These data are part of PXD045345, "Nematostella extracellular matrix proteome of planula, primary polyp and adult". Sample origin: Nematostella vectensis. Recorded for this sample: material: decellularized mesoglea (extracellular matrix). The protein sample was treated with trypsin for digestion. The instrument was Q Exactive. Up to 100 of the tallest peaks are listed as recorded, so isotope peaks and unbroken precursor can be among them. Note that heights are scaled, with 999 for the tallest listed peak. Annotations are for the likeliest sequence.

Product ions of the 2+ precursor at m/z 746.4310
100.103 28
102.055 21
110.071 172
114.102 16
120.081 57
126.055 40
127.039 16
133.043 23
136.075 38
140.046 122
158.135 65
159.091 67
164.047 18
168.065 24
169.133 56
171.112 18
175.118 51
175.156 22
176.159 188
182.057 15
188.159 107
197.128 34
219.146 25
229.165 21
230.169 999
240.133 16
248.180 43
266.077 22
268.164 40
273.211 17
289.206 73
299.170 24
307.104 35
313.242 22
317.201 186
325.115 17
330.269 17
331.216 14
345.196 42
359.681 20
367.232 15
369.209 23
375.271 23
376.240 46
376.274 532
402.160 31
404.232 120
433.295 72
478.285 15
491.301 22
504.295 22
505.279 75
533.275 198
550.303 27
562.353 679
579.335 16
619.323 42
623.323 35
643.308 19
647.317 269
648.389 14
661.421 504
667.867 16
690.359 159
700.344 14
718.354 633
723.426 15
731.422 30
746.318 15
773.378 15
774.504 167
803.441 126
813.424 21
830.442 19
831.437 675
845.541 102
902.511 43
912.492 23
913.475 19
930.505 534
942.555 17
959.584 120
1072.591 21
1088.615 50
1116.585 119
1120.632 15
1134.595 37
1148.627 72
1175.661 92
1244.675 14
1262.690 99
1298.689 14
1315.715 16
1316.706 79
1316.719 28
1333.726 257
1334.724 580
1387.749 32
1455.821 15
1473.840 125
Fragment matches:
immonium E: 102.055
immonium W: 159.091
tag ion: 230.169
a(1): 289.206
internal-NAI: 299.170
b(1): 317.201
a(2): 376.240
y(1): 376.274
internal-SENA: 402.160
b(2): 404.232
a(3): 505.279
b(3): 533.275
y(2): 562.353
a(4): 619.323
b(4): 647.317
y(3): 661.421
a(5): 690.359
b(5)-18: 700.344
b(5): 718.354
y(4): 774.504
a(6): 803.441
b(6)-18: 813.424
b(6): 831.437
y(5): 845.541
a(7): 902.511
b(7)-18: 912.492
b(7)-17: 913.475
b(7): 930.505
y(6)-17: 942.555
y(6): 959.584
b(8): 1116.585
y(8): 1175.661
Suggested sequence: [TMT6plex]-SSENAIVWK[TMT6plex]
Match confidence: almost certain
Mods: a TMT 6/10/11-plex tag on the N-terminus and a TMT 6/10/11-plex tag on K9
Matched intensity: 67%
Bonds covered: 8 of 8
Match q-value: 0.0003
Protein match: MHD domain-containing protein (NEMVEDRAFT_v1g102934, A7S370)
Precursor neutral mass: 1490.847 Da
Residues whose order the peaks leave open: none